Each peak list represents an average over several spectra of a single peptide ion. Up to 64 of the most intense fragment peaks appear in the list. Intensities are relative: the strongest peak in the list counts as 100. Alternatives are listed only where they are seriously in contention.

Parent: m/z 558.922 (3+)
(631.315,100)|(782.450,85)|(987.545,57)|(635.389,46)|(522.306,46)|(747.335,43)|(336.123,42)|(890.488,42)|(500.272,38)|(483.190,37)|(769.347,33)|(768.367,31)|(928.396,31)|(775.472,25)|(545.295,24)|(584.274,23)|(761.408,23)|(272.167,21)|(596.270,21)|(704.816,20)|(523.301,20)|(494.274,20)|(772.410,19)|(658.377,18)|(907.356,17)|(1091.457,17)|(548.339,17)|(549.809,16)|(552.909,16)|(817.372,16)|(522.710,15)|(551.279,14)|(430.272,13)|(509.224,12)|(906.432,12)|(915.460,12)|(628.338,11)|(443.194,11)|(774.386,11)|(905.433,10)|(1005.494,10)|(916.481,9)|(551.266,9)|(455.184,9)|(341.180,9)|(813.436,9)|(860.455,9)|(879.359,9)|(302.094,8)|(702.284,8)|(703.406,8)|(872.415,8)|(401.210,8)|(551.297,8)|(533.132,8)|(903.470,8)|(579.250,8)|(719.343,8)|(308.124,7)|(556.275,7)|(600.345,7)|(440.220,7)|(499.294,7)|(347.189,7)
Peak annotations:
- y2 +PR, 272.17
- y3 +E, 401.21
- y4 +V, 500.27
- y5 +M, 631.32
- y6 +H, 768.37
- y7 +C[+57.0215], 928.40
- y8 +Y, 1091.46
- y11++ +GFL, 704.82
- y12++ +E, 769.35
- b5, 584.27
- b6 +Y, 747.34
- b7 +C[+57.0215], 907.36
- b8++ +H, 522.71
- b11++ +MVE, 702.28
- a5, 556.28
- a6, 719.34
- a7, 879.36
- precursor-H2O+++, 552.91
Top candidate: HEGFLYC[+57.0215]HMVEPR - almost certain
Modifications: carbamidomethylation on C7
Bonds covered: 9 of 12
Residues the ladder does not order: G3-L5, P12-R13

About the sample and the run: In terms of species, the sample is from Zea mays. Precursors were fragmented using CID.